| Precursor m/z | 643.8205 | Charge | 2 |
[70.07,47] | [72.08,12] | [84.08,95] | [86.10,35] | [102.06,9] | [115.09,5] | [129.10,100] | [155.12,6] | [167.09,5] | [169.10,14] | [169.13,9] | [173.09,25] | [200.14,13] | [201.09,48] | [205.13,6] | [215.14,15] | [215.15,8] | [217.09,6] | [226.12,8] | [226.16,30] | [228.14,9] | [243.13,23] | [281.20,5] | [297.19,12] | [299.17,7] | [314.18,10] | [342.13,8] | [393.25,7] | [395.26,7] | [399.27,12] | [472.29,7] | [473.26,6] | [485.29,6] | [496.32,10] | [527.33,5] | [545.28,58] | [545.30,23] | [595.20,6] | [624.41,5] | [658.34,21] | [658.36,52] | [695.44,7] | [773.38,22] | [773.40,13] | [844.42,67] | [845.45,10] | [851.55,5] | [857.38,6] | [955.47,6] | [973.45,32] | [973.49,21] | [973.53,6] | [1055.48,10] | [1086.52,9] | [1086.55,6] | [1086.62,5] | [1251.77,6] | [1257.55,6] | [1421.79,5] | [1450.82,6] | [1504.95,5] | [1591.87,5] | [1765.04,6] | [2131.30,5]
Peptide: AELEADLPRSW (0.99)
Modified residues: none
Formula: C57H87N15O19
Calculated monoisotopic mass: 1285.6303 Da
Error: -3.0 ppm
Share of listed intensity explained: 30%
Cleavages seen: 6 of 10
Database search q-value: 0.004
Source protein: tRNA wybutosine-synthesizing protein 2 homolog (TRMT12, Q53H54)
Species: Homo sapiens
Annotation:
mz,ion
545.28,y_4+
658.36,y_5+ +L
773.40,y_6+ +D
844.42,y_7+ +A
973.49,y_8+ +E
1086.55,y_9+ +L
201.09,b_2+ +AE
314.18,b_3+ +L
955.47,y_8-H2O+
173.09,a_2+
102.06,E immonium

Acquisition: Sample species: Homo sapiens. Conditions of this sample: strain: LCL 721.220; material: B-lymphoblast cell line; genotype: HLA-B*44:02 with tapasin; extract: MHC class I immunoaffinity purified peptides, acid eluted; fraction: 2. Proteolytic digestion was not part of the sample preparation. The spectra were recorded on TripleTOF 5600.